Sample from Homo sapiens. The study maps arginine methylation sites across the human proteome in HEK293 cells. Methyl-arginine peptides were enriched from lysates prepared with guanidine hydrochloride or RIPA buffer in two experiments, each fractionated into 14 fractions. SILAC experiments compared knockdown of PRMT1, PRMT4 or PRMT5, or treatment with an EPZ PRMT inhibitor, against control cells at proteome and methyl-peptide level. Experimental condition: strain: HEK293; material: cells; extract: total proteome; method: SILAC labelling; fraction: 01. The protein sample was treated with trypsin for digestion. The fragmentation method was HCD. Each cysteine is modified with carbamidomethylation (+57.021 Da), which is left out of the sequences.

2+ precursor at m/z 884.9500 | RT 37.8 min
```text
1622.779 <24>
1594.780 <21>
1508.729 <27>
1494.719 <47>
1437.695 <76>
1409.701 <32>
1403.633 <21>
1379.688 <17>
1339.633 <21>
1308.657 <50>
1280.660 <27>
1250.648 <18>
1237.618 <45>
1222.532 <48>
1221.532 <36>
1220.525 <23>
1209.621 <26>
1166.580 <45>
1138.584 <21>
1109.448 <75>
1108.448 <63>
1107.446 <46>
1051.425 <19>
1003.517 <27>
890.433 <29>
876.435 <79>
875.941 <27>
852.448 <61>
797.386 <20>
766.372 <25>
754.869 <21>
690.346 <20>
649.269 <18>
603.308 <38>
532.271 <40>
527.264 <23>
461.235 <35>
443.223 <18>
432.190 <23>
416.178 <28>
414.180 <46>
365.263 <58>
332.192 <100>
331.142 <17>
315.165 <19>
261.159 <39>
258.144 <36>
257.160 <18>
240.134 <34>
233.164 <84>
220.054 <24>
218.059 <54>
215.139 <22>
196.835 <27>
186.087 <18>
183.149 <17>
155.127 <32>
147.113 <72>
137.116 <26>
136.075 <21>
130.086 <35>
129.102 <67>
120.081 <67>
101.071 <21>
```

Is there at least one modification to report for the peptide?
None to report.

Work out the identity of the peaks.
y1 (147.11); y3 (332.19); y4 (461.24); y5 (532.27); y6 (603.31); y7 (766.37); y11 (1250.65); y12 (1379.69); y12²⁺ (690.35); y13 (1508.73); y13²⁺ (754.87); b2 (261.16); b7 (890.43); b8 (1003.52); b9 (1166.58); b10 (1237.62); b11 (1308.66); b12 (1437.70); b13 (1494.72); b14 (1622.78); y1-H2O (129.10); y1-NH3 (130.09); y2-H2O (257.16); y2-NH3 (258.14); y3-NH3 (315.17); y4-H2O (443.22); a2 (233.16); a9 (1138.58); a10 (1209.62); a11 (1280.66); a12 (1409.70); a14 (1594.78); parent-H2O²⁺ (875.94); parent-NH3²⁺ (876.44); int GQ (186.09); immonium Q (101.07); immonium F (120.08); immonium Y (136.08)

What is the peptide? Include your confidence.
FLEETNRLYAAEGQK
Est. probability: 0.90

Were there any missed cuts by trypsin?
Uncut after R7; total 1.

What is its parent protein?
Cullin-4B (CUL4B, Q13620), residues 389 to 403.